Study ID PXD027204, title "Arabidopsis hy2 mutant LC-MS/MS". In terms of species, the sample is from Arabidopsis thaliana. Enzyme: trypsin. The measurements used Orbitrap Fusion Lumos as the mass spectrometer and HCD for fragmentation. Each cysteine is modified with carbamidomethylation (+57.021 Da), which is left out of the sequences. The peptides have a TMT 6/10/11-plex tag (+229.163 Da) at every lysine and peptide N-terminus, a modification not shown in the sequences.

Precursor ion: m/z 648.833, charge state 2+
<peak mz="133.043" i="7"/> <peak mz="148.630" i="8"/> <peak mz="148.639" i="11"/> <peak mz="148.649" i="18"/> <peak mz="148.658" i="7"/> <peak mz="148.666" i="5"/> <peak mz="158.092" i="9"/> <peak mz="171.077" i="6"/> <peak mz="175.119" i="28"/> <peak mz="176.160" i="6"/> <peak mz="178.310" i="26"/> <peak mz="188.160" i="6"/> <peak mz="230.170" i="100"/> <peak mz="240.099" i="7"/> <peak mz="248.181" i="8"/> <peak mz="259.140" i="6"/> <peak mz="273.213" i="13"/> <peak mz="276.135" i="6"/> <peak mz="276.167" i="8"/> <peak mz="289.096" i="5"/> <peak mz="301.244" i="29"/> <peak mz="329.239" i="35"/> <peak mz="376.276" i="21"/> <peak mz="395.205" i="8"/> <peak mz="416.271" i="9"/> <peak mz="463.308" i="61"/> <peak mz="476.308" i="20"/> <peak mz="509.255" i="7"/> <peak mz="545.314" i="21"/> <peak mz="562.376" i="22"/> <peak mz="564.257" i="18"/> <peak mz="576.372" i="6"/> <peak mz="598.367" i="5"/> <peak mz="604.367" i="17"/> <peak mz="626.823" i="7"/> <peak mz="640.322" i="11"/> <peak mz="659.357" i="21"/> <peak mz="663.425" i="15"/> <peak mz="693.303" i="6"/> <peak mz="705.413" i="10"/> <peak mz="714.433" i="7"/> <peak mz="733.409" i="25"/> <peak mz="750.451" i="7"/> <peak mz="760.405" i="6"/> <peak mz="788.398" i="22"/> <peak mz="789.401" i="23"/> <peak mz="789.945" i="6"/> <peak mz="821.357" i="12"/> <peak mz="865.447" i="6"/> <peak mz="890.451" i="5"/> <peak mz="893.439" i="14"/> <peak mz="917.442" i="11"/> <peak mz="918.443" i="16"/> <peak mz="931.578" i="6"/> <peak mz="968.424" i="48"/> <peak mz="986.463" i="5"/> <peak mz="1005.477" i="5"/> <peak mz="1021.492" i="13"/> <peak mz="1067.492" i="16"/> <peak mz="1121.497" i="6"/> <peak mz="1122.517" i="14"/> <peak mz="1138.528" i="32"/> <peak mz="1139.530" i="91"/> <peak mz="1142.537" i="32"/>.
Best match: VFQECQTR, probability 99%
Elemental formula: C52[13C]4H90N15[15N]O17S; Calculated monoisotopic mass: 1295.6495 Da; Intensity explained: 40%; Bond coverage: 7 of 7; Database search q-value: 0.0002; Measured neutral mass: 1295.651 Da
Labelled peaks: 133.043 -> Imm-C(cam), 158.092 -> y(1)-NH3, 175.119 -> y(1), 230.170 -> whole tag, 259.140 -> y(2)-NH3, 276.167 -> y(2), 301.244 -> a(1), 329.239 -> b(1), 476.308 -> b(2), 564.257 -> y(4), 576.372 -> a(3), 604.367 -> b(3), 640.322 -> p-NH3++, 693.303 -> y(5), 705.413 -> a(4), 733.409 -> b(4), 821.357 -> y(6), 865.447 -> a(5), 893.439 -> b(5), 968.424 -> y(7), 1021.492 -> b(6)